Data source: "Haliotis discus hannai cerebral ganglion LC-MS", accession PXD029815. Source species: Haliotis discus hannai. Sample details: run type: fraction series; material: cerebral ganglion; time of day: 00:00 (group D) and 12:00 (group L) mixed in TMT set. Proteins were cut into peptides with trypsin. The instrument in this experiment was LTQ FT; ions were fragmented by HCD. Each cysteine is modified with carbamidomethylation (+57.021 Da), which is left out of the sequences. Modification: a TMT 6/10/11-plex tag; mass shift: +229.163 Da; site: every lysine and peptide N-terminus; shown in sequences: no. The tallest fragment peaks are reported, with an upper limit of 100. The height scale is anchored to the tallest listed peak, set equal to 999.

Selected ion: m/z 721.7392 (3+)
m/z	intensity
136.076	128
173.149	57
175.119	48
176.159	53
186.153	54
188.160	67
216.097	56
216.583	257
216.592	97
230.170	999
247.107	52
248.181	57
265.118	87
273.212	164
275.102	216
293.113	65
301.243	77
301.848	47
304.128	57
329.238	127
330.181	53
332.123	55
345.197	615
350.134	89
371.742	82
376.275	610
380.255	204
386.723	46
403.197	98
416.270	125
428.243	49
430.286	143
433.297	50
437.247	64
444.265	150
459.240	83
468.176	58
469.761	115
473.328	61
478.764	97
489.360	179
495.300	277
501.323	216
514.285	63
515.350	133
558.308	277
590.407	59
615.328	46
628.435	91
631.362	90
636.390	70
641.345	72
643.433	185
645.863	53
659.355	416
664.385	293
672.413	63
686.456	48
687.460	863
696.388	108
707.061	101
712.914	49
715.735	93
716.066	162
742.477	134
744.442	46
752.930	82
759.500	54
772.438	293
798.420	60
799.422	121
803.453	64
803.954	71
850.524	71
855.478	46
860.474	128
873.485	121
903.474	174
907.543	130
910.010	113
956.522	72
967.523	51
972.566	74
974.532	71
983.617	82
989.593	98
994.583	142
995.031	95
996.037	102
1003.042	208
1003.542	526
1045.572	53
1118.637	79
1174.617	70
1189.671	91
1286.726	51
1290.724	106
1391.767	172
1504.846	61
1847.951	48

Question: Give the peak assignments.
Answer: 216.097 int(NT) | 230.170 tag ion | 345.197 b(1) | 371.742 y(4)-17^2 | 376.275 y(1) | 380.255 y(4)^2 | 416.270 a(2) | 444.265 b(2) | 495.300 y(6)^2 | 515.350 y(2)-17 | 558.308 b(3) | 628.435 y(3)-17 | 631.362 a(4) | 641.345 b(4)-18 | 645.863 y(9)^2 | 659.355 b(4) | 696.388 y(10)^2 | 715.735 parent-18^3 | 716.066 parent-17^3 | 742.477 y(4)-17 | 744.442 a(5) | 752.930 y(11)^2 | 759.500 y(4) | 772.438 b(5) | 803.453 y(12)^2 | 803.954 y(12)^2 13C | 855.478 b(6)-18 | 860.474 y(13)^2 | 873.485 b(6) | 910.010 y(14)^2 | 956.522 b(7)-18 | 972.566 y(6)-17 | 974.532 b(7) | 989.593 y(6) | 1045.572 b(8) | 1118.637 y(7) | 1174.617 b(9) | 1189.671 y(8) | 1290.724 y(9) | 1391.767 y(10) | 1504.846 y(11)

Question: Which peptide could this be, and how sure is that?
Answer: DVNTLTTAETENLRK
Est. probability: 0.99